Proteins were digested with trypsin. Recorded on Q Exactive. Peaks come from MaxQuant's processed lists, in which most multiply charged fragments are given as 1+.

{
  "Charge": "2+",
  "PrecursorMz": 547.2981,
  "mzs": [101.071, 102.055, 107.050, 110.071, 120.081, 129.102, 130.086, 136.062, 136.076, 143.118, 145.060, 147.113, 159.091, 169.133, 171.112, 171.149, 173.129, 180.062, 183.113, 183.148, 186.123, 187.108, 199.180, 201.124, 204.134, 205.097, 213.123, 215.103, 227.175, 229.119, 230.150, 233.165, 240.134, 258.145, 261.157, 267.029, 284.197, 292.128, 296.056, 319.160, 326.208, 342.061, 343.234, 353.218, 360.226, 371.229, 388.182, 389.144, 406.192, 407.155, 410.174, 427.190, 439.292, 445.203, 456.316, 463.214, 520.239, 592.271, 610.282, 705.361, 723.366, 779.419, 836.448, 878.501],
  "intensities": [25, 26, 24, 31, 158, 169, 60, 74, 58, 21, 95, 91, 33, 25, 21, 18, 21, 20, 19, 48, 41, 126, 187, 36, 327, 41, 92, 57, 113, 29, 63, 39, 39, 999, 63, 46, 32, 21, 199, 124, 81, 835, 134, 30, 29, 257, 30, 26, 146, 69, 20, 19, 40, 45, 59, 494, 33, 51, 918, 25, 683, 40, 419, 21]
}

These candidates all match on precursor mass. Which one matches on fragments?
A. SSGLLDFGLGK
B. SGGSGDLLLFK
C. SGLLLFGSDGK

C = SGLLLFGSDGK.

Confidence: very high, 99%
Ion assignments:
* 120.081 = Imm-F
* 129.102 = y1-H2O
* 130.086 = y1-NH3
* 143.118 = GL-CO internal
* 145.060 = b2
* 147.113 = y1
* 171.112 = GL internal
* 186.123 = y2-H2O
* 187.108 = y2-NH3
* 199.180 = LL-CO internal
* 204.134 = y2
* 205.097 = FG internal
* 227.175 = LL internal
* 230.150 = a3
* 233.165 = LF-CO internal
* 240.134 = b3-H2O
* 258.145 = b3
* 261.157 = LF internal
* 284.197 = GLL internal
* 292.128 = FGS internal
* 319.160 = y3
* 343.234 = a4
* 353.218 = b4-H2O
* 371.229 = b4
* 388.182 = y4-H2O
* 406.192 = y4
* 407.155 = FGSD internal
* 445.203 = y5-H2O
* 463.214 = y5
* 592.271 = y6-H2O
* 610.282 = y6
* 705.361 = y7-H2O
* 723.366 = y7
* 836.448 = y8